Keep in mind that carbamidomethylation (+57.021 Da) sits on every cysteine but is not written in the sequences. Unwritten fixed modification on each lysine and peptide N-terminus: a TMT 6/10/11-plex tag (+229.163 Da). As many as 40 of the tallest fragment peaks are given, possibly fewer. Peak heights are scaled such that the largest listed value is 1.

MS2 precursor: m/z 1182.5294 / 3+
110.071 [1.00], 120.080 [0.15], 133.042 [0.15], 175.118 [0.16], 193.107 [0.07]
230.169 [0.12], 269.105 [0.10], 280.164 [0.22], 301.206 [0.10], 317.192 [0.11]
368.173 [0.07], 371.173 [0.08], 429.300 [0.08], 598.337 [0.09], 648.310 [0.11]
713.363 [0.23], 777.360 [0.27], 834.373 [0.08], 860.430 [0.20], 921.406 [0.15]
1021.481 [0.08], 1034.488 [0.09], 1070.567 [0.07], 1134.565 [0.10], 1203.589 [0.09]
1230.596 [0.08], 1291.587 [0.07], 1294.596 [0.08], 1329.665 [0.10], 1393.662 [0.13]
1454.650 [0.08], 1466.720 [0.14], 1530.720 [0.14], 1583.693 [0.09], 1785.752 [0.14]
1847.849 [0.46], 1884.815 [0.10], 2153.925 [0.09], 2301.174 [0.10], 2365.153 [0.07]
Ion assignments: 110.07 H immonium; 120.08 F immonium; 133.04 C(cam) immonium; 175.12 y1; 230.17 whole tag; 269.11 HM internal; 301.21 b1; 317.19 y3; 368.17 VHM internal; 371.17 PLC internal; 598.34 b4-CH4SO; 648.31 y6; 713.36 b5-CH4SO; 777.36 b5; 834.37 y8; 860.43 b6-CH4SO; 921.41 y9; 1021.48 b7; 1034.49 y10; 1070.57 b8-CH4SO; 1134.57 b8; 1230.60 b9-CH4SO; 1291.59 y12; 1294.60 b9; 1329.67 b10-CH4SO; 1393.66 b10; 1454.65 y13; 1466.72 b11-CH4SO; 1530.72 b11; 1583.69 y14; 1785.75 y16; 1847.85 b14; 1884.82 y17
Proposed peptide: AM[Oxidation]VDDFPLCVHMVSDEYEQLSGEAMEAAR
Estimated probability: 98%
Modifications: oxidation on M2; Formula: C147[13C]4H234N37[15N]O52S4; Calculated mass: 3544.5822 Da; Precursor error: -4.5 ppm; Backbone bonds with an ion: 19 of 28; From protein: 60S ribosomal protein L10 (NEMVEDRAFT_v1g178746, A7RJH6); Residues: 41-69; Taxon: Nematostella vectensis; Measured neutral mass: 3544.566 Da; Order taken from the database: M2-D5, F6-P7, E18-Q19, G22-E23, A24-E26

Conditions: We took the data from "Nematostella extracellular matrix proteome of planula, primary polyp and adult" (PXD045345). Sampled organism(s): Nematostella vectensis. Recorded for this sample: material: decellularized mesoglea (extracellular matrix). Enzyme used for proteolysis: trypsin. The experiment used Q Exactive as its mass spectrometer.